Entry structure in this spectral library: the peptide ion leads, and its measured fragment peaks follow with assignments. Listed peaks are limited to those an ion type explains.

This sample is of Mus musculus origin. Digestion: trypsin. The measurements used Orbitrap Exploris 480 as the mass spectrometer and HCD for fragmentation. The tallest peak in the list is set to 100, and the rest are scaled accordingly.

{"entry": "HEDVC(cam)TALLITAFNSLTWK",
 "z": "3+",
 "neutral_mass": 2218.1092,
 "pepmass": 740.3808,
 "mz": [120.081, 926.407, 813.311, 1067.564, 129.102, 895.476, 966.491, 1039.497, 147.113, 110.071, 159.092, 910.479, 407.164, 130.086, 398.160, 434.248, 463.708, 742.286, 1180.631, 627.324, 724.279, 748.397, 382.138, 634.344, 463.199, 520.249, 333.196],
 "intensity": [100, 33, 31, 21, 20, 20, 17, 16, 14, 13, 11, 11, 10, 8, 8, 7, 7, 7, 7, 6, 6, 6, 6, 6, 6, 5, 5],
 "ion": ["immonium F", "b8", "b7", "y9", "y1-H2O", "y7", "y8", "b9", "y1", "immonium H", "immonium W", "y16-H2O++", "b7++", "y1-NH3", "b7-H2O++", "y3", "b8++", "b6", "y10", "b11++", "b6-H2O", "y6", "b3", "y5", "b4-H2O", "b9++", "y2"]}
How sure: good, 90%

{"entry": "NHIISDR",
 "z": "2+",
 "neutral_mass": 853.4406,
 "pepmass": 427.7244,
 "mz": [603.346, 490.262, 235.082, 252.109, 110.071, 175.119, 370.707, 377.176, 365.193, 360.150, 419.214, 224.114, 223.155, 251.150, 158.092, 348.166, 112.087, 273.118, 473.237, 472.255, 585.337, 290.147, 347.183, 586.322, 203.066, 175.072],
 "intensity": [100, 94, 79, 71, 57, 54, 19, 18, 14, 14, 12, 11, 11, 8, 8, 8, 7, 6, 5, 4, 3, 3, 3, 3, 3, 2],
 "ion": ["y5", "y4", "b2-NH3", "b2", "immonium H", "y1", "y6++", "y3", "b3", "y3-NH3", "prec-NH3++", "a2", "internal-HI-CO", "internal-HI", "y1-NH3", "b3-NH3", "immonium R-NH3", "y2-NH3", "y4-NH3", "y4-H2O", "y5-H2O", "y2", "b3-H2O", "y5-NH3", "internal-SD", "internal-SD-CO"]}
How sure: good, 90%